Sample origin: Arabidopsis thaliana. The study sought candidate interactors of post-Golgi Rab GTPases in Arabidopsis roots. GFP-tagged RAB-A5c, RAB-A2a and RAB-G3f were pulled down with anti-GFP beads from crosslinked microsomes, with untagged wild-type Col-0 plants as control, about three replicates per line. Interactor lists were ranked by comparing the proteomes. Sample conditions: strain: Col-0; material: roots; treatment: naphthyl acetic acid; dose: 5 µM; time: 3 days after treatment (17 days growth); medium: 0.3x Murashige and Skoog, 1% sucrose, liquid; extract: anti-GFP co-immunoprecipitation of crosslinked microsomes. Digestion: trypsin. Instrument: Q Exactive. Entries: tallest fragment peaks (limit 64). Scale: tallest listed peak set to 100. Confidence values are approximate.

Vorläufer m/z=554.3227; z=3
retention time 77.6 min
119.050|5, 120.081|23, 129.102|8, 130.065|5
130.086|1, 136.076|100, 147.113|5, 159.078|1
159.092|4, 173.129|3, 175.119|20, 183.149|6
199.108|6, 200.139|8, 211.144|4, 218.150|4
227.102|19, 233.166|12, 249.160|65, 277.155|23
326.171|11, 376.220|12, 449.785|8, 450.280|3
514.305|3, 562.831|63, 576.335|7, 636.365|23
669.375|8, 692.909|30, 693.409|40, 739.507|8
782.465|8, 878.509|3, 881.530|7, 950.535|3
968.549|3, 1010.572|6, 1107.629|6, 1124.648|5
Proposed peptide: YILFPEVIQNLRR
Reliability: almost certain, 99%
Molecular formula: C78H125N21O19 | Intensity explained: 82% | Neutral mass: 1659.946 Da | Order taken from the database: Y1-I2, V7-R12
Annotated peaks: immonium Y at 136.076, a2 at 249.160, y9^2+ at 562.831, y11^2+ isotope at 693.409, y11^2+ at 692.909, immonium F at 120.081, y10^2+ at 636.365, b2 at 277.155, y1 at 175.119, internal PE at 227.102, internal PEV at 326.171, y7^2+ at 449.785, y6-17 at 782.465, y5-17 at 669.375, y7-17 at 881.530, y9-17 at 1107.629, y8-17 at 1010.572, internal PE-28 at 199.108, y9 at 1124.648, y8^2+ at 514.305